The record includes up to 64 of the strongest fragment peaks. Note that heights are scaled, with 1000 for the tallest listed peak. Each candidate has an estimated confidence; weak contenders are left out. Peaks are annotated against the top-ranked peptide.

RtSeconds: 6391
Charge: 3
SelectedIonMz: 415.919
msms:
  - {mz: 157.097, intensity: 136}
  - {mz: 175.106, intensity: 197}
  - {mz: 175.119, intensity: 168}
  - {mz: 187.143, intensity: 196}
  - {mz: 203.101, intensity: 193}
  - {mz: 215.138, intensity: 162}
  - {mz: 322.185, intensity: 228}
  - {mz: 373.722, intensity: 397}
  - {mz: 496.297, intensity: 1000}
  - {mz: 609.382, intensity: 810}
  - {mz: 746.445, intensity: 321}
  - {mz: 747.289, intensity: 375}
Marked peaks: 175.106 [a2], 175.119 [y1], 187.143 [internal TL-CO], 203.101 [b2], 215.138 [internal TL], 322.185 [internal ALH], 373.722 [y6^2], 496.297 [y4], 609.382 [y5], 746.445 [y6]
Top candidate: TTLALHLAHLR 0.99
PTMs: none
Formula: C56H96N18O14
Calculated monoisotopic mass: 1244.7353 Da
Share of listed intensity explained: 88%
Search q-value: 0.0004
Observed mass: 1244.735 Da
Residues the ladder does not order: L3-L5, A8-L10

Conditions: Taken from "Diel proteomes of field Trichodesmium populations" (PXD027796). Recorded for this sample: organism: Trichodesmium; material: colonies of mixed morphology; setting: open ocean surface, subtropical Atlantic; extract: SDS protein extract, tryptic digest. The protease here was trypsin. Instrument = Q Exactive HF.